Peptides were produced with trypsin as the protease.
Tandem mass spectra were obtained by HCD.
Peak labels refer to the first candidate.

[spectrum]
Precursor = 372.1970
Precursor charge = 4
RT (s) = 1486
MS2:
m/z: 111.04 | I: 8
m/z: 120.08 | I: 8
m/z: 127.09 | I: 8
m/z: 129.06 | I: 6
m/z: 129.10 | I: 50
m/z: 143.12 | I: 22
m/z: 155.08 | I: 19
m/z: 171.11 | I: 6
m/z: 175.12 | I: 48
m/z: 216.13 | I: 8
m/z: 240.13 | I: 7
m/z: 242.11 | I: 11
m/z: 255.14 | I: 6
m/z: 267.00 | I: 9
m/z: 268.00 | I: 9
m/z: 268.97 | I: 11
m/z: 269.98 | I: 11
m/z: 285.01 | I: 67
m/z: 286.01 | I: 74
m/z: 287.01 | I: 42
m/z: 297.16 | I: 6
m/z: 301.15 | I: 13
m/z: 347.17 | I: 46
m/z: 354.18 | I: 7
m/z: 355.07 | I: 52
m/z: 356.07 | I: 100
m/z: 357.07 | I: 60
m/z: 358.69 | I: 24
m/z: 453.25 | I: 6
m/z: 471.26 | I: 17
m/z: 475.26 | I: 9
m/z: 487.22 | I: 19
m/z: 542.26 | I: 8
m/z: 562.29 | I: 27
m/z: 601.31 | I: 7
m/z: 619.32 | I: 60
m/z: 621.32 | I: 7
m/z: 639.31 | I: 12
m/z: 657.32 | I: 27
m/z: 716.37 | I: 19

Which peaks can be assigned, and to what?
175.12 -> y1 +R, 347.17 -> y3 +GD, 475.26 -> y4 +K, 562.29 -> y5 +S, 619.32 -> y6 +G, 716.37 -> y7 +P, 358.69 -> y7^2, 487.22 -> b5, 657.32 -> b7 +LG, 601.31 -> y6-18, 297.16 -> b3-18, 354.18 -> b4-18, 639.31 -> b7-18, 242.11 -> PGS internal, 301.15 -> KGD internal, 542.26 -> PGSKGD internal

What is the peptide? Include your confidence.
GEKGDLGLPGSKGDR
Confidence: very high, 99%

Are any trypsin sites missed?
2, namely after K3 and K12.

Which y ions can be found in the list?
y1, y3, y4, y5, y6 and y7.

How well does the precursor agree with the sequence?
+0.4 ppm, based on a calculated m/z of 372.1969.